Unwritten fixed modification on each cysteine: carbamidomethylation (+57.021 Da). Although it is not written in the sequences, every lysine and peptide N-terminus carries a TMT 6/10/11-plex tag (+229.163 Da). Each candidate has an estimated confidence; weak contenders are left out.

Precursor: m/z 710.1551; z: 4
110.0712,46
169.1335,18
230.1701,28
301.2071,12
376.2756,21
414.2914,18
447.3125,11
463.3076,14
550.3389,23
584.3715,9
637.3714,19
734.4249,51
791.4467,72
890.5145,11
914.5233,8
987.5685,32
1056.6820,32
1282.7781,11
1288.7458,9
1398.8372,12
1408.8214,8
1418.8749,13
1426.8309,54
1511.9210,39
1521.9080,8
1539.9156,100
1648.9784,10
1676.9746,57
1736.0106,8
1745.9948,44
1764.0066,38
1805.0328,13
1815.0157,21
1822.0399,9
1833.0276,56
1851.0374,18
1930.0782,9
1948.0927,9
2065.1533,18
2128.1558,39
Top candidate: ALPTSKPEGSLHSSPVGPSSSK
Estimated confidence: very high, 99%
Modifications: only the fixed ones | Chemical formula: C116[13C]12H212N29[15N]3O39 | Calculated monoisotopic mass: 2836.5903 Da | Mass error: +0.3 ppm | Explained intensity: 84% | Bonds covered: 16 of 21 | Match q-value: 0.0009 | From protein: Zinc finger CCCH domain-containing protein 4 (ZC3H4, Q9UPT8) | Organism: Homo sapiens | Precursor neutral mass: 2836.591 Da | Order not shown by the fragments: P3-K6, P7-E8, G9-S10
Fragment annotation: 1539.92 b11, 791.45 y6, 1676.97 b12, 1833.03 b14-18, 1426.83 b10, 734.42 y5, 110.07 Imm-H, 1745.99 b13-18, 1511.92 a11, 1764.01 b13, 1056.68 b6, 987.57 y8, 230.17 tag ion, 550.34 y3, 376.28 y1, 637.37 y4, 1851.04 b14, 414.29 b2, 463.31 y2, 301.21 b1, 1398.84 a10, 890.51 y7, 1282.78 b8, 1648.98 a12, 1930.08 b15-18, 1948.09 b15, 1521.91 b11-18, 1736.01 a13, 1408.82 b10-18

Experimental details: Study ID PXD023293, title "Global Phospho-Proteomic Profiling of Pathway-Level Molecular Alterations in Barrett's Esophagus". Taxon: Homo sapiens. Sample conditions: material: esophageal biopsy; multiplexed: Barrett's esophagus, paired adjacent normal and non-Barrett's control biopsies. The peptides come from proteins digested with trypsin. Measurements were performed with Q Exactive HF-X as the instrument. The software merged each recognised isotope cluster into one peak at charge 1.